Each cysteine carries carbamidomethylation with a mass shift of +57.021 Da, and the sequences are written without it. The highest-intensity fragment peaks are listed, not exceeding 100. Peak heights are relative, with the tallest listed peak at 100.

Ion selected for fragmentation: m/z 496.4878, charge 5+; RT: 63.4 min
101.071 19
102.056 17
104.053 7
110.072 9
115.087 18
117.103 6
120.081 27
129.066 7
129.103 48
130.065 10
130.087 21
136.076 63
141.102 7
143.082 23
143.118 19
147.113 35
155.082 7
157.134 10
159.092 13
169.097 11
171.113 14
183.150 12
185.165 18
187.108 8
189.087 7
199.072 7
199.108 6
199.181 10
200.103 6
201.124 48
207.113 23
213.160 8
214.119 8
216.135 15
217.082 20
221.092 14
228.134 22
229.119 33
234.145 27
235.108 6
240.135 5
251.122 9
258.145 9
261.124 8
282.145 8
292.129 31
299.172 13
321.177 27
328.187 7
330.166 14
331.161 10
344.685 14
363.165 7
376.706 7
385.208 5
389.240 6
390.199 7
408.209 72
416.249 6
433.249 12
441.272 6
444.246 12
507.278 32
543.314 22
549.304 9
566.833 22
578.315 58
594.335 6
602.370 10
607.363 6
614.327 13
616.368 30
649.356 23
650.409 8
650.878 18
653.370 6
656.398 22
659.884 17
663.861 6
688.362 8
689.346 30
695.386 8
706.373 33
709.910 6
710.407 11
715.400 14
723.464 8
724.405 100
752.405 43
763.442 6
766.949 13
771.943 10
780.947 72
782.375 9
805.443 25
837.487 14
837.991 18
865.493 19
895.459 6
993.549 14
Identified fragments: y1 (147.113), y2 (234.145), y3 (321.177), y4 (408.209), y5 (507.278), y6 (578.315), y7 (706.373), y8 (805.443), b2 (143.082), b3 (214.119), b7 (723.464), b12(2+) (566.833), b13(2+) (616.368), b14(2+) (659.884), b15(2+) (724.405), b16(2+) (780.947), b17(2+) (837.487), y1-H2O (129.103), y1-NH3 (130.087), y2-H2O (216.135), y4-H2O (390.199), y7-H2O (688.362), y7-NH3 (689.346), y7-H2O(2+) (344.685), b13-H2O(2+) (607.363), b14-H2O(2+) (650.878), b15-H2O(2+) (715.400), b16-H2O(2+) (771.943), a2 (115.087), AG internal (129.066), AP-CO internal (141.102), AV-CO internal (143.118), GP internal (155.082), AP internal (169.097), AV internal (171.113), IV-CO internal (185.165), SV internal (187.108), SE-CO internal (189.087), SE-H2O internal (199.072), QA internal (200.103), IV internal (213.160), SE internal (217.082), VQ internal (228.134), AAP internal (240.135), AVS internal (258.145), VQA internal (299.172), SEL internal (330.166), imm Q (101.071), imm E (102.056), b17(2+)+i (837.991)
Likeliest peptide: AAAPRKKPAGPSVSELIVQAVSSSK - 0.99
PTMs: none | Chemical formula: C108H188N32O34 | Matched intensity: 61% | Bond coverage: 16 of 24 | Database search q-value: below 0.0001 | Protein: Histone H1.1 (H1-1, P43275) | Residues: 30-54 | Measured neutral mass: 2477.403 Da | Residues whose order the peaks leave open: P4-K7, P8-S12

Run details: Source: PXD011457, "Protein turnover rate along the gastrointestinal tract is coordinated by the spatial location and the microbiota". This sample is of Mus musculus origin. The sample: fraction: SAX fraction pH 3. enzyme=trypsin. MS2 fragmentation method: HCD.